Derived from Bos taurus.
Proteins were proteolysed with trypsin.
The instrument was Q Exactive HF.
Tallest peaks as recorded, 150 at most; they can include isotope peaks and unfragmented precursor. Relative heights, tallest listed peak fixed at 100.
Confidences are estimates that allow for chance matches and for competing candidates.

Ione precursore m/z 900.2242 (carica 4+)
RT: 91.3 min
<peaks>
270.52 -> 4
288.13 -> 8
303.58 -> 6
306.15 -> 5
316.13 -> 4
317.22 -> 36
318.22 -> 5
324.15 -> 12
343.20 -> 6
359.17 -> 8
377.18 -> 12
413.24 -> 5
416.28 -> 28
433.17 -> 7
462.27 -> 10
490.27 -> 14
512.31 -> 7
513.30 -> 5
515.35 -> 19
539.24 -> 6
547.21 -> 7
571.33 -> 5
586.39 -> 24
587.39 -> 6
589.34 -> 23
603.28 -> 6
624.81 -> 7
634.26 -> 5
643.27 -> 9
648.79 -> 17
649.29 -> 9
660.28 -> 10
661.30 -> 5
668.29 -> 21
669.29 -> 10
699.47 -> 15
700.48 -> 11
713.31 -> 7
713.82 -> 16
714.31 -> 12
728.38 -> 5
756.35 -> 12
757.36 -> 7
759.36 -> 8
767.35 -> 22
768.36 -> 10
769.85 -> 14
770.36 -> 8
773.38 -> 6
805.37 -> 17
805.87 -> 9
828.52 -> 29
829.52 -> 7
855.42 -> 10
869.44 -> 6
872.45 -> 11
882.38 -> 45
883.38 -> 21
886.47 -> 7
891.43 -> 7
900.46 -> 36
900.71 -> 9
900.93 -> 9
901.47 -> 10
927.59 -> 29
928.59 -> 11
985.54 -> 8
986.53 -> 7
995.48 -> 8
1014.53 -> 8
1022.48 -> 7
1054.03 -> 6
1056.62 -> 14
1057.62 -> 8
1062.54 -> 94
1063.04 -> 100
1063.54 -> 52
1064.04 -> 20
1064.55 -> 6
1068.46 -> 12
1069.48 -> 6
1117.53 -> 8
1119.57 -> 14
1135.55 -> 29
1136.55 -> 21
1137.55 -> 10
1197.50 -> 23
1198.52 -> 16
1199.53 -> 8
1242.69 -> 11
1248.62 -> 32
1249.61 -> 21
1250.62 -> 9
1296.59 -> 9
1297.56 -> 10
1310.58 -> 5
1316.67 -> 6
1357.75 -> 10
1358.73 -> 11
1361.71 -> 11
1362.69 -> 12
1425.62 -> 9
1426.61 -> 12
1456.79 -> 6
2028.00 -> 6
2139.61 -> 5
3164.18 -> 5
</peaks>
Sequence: FASAIVGPYDNIILPPESQEVDWEVELAVVIGK
Probability: 0.99
Alternatives: none found
Mass error: +0.6 ppm
Matched intensity: 55%
Cleavages seen: 19 of 32
Peak labels: y3 +IGK = 317.22, y4 +V = 416.28, y5 +V = 515.35, y6 +A = 586.39, y7 +L = 699.47, y8 +E = 828.52, y9 +V = 927.59, y10 +E = 1056.62, y11 +W = 1242.69, y12 +D = 1357.75, y13 +V = 1456.79, y19^2+ = 1062.54, b3 +FAS = 306.15, b4 +A = 377.18, b5 +I = 490.27, b6 +V = 589.34, b11 = 1135.55, b12 +I = 1248.62, b13 +I = 1361.71, y19-17^2+ = 1054.03, b3-18 = 288.13, b4-18 = 359.17, b6-18 = 571.33, b11-18 = 1117.53, a5 = 462.27, WE internal = 316.13, PPE internal = 324.15, ASAI internal = 343.20, VELA internal = 413.24, GPYD internal = 433.17, PPESQ internal = 539.24, PYDNI internal = 603.28, PPESQE internal = 668.29, y3 isotope = 318.22, y6 isotope = 587.39, PPESQE internal isotope = 669.29, y7 isotope = 700.48, y8 isotope = 829.52, y9 isotope = 928.59, y10 isotope = 1057.62, y19^2+ isotope = 1063.04, y19^2+ 2nd isotope = 1063.54, y19^2+ 3rd isotope = 1064.04, b11 isotope = 1136.55, b11 2nd isotope = 1137.55